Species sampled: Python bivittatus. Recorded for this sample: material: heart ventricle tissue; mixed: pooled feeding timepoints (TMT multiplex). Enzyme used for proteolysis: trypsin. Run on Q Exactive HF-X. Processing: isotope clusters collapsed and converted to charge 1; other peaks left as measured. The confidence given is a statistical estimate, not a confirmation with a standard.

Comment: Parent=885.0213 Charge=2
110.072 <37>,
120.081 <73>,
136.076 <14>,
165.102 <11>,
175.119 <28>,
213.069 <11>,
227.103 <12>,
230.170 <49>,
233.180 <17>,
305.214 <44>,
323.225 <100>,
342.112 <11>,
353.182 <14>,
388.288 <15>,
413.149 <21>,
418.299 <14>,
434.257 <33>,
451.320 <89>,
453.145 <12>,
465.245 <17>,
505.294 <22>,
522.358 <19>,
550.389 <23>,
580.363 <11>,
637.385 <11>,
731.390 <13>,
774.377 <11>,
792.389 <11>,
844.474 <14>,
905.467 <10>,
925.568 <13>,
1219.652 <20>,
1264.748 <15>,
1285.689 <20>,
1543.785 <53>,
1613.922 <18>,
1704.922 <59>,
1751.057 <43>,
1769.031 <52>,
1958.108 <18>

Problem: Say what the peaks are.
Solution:
451.320,y1 +K[TMTpro]
550.389,y2 +V
925.568,y5 +FLD
1264.748,y8 +PEI
434.257,b1 +[TMTpro]-E
505.294,b2 +A
731.390,b4 +PE
844.474,b5 +I
1219.652,b8 +FLD
1769.031,precursor
120.081,imm(F)
305.214,whole tag

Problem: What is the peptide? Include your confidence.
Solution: [TMTpro]-EAPEIFLDVK[TMTpro]
How sure: 99%

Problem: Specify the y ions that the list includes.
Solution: y1, y2, y5 and y8.

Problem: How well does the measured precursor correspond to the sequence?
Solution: Theoretical m/z = 885.0207, thus error = +0.7 ppm.

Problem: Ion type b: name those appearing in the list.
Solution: b1, b2, b4, b5 and b8.